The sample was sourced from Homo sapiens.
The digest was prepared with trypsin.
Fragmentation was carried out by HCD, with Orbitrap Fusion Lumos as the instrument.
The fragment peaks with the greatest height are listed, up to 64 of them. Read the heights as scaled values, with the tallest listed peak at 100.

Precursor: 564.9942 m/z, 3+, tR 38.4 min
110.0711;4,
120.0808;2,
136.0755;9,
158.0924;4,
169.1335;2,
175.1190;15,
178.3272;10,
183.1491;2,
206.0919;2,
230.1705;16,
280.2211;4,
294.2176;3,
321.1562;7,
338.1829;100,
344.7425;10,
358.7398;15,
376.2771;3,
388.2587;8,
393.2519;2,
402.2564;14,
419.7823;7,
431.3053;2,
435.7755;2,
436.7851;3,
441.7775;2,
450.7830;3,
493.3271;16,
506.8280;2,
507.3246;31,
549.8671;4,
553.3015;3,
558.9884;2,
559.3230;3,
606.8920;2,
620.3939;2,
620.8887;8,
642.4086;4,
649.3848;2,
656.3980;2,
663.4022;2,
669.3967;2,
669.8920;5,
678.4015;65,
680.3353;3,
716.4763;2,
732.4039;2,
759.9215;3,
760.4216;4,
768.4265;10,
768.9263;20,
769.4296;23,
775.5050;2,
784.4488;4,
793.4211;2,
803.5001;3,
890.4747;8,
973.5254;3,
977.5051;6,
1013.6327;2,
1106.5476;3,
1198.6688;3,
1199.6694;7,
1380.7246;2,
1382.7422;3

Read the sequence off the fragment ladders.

The precursor is at m/z 564.9942, its charge is 3+, and its neutral mass is 1691.961 Da.

y ladder as read from the C-terminus, with water plus a proton (19.018) as the base:
y1 175.1190: +156.1012 = R
y2 338.1829: +163.0639 = Y
y ion 680.3353: +342.1524 = a gap, not read here
y ion 793.4211: +113.0858 = L/I
y ion 890.4747: +97.0536 = P
y ion 977.5051: +87.0304 = S
y ion 1106.5476: +129.0425 = E
From the last y ion to the intact peptide (MH+): 586.42 = K(+229.16) with the terminal +229.16

The b ions, taken from the N-terminus, build up from a proton (1.007):
b2 716.4763: +715.4690 = possibly E + K(+229.16), after taking off the terminal +229.16
b3 803.5001: +87.0238 = S
b5 1013.6327: +210.1326 = possibly L/I + P

That gives [+229.1629]-K[+229.1629]ESPL(342.1524 Da)YR; these steps do not settle the rest. Each L may be isoleucine.

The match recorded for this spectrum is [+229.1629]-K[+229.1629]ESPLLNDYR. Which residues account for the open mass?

LND weighs 342.154, for the gap of 342.1524.
Total: 1691.961 Da calculated, 1691.961 Da from the precursor.

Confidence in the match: confident, 99%
What each peak is:
- 136.08: immonium Y
- 158.09: y1-NH3
- 175.12: y1
- 230.17: whole tag
- 294.22: b1^2
- 321.16: y2-NH3
- 338.18: y2
- 358.74: b2^2
- 393.25: b3-H2O^2
- 402.26: b3^2
- 441.78: b4-H2O^2
- 450.78: b4^2
- 507.32: b5^2
- 553.30: internal-PLLND
- 558.99: p-H2O^3
- 559.32: p-NH3^3
- 620.89: b7^2
- 669.40: b8-H2O^2
- 669.89: b8-NH3^2
- 678.40: b8^2
- 680.34: y5
- 716.48: b2
- 775.51: a3
- 793.42: y6
- 803.50: b3
- 890.47: y7
- 977.51: y8
- 1013.63: b5
- 1106.55: y9